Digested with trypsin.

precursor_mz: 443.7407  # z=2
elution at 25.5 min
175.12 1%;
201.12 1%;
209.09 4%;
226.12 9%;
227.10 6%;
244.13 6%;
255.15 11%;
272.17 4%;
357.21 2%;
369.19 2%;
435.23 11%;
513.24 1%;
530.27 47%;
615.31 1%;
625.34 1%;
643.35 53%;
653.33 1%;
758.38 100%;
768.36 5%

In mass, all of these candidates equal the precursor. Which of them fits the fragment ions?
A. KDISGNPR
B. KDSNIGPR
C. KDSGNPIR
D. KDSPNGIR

Select A (KDISGNPR).

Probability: 0.99
Labelled peaks:
- 175.12: y1
- 201.12: internal IS
- 226.12: b2-H2O
- 227.10: b2-NH3
- 244.13: b2
- 255.15: y2-NH3
- 272.17: y2
- 357.21: b3
- 369.19: y3-NH3
- 435.23: p-NH3++
- 513.24: y5-NH3
- 530.27: y5
- 615.31: b6
- 625.34: y6-H2O
- 643.35: y6
- 758.38: y7